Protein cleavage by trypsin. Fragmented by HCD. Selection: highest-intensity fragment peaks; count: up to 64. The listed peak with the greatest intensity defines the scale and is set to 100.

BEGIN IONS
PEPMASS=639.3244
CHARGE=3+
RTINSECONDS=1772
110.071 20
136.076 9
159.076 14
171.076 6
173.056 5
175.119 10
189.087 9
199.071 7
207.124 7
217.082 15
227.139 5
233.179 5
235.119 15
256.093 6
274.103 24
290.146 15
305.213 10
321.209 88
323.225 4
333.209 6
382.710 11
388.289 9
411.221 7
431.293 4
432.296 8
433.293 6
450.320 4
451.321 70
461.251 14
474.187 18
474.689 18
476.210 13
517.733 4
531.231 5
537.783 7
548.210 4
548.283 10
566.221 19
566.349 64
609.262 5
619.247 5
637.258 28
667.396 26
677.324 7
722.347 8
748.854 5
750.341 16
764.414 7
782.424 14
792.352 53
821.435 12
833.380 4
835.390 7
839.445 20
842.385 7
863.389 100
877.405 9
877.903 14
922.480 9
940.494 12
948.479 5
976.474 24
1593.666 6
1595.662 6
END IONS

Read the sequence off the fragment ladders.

The 3+ precursor ion, m/z 639.3244, has neutral mass 1914.951 Da.

y-ion ladder, read starting at the C-terminus, from H2O plus a proton (19.018):
y1 451.321: +432.303 = K(+304.21)
y2 566.349: +115.028 = D
y3 667.396: +101.047 = T
y4 782.424: +115.028 = D
y5 839.445: +57.021 = G
y6 940.494: +101.049 = T
Intact peptide (MH+) less the final y ion: 975.46 = a gap, left open

From the N-terminus, the b series, with one proton (1.007) as its origin:
b? 227.139: +226.132 = a gap, left open
b? 461.251: +234.112 = a gap that could be A + Y, or F + S, or H + P
b? 548.283: +87.032 = S
b? 677.324: +129.041 = E
b? 792.352: +115.028 = D
b? 863.389: +71.037 = A
b? 976.474: +113.085 = L/I

Reading, N- to C-terminus: {226.132}{234.112}SEDALTGDTDK(+304.21) (unresolved stretches are given as masses). L is written for L/I.

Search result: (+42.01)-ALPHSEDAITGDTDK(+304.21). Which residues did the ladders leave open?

The gap of 226.132 is (+42.01)-AL, calculated 226.132.
The gap of 234.112 is PH, calculated 234.112.
The whole peptide comes to 1914.950 Da, against 1914.951 measured.

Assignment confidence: 99%
Peak labels: 451.321 y1 | 566.349 y2 | 667.396 y3 | 782.424 y4 | 839.445 y5 | 940.494 y6 | 227.139 b2 | 461.251 b4 | 548.283 b5 | 677.324 b6 | 792.352 b7 | 863.389 b8 | 976.474 b9 | 764.414 y4-H2O | 382.710 y4-H2O^2+ | 821.435 y5-H2O | 411.221 y5-H2O^2+ | 922.480 y6-H2O | 835.390 a8 | 948.479 a9 | 159.076 int(TG) | 173.056 int(GD) | 189.087 int(SE-CO) | 199.071 int(SE-H2O) | 207.124 int(PH-CO) | 217.082 int(SE) | 235.119 int(PH) | 256.093 int(TGD-H2O) | 274.103 int(TGD) | 566.221 int(PHSED) | 637.258 int(PHSEDA) | 110.071 H immonium | 305.213 cleaved tag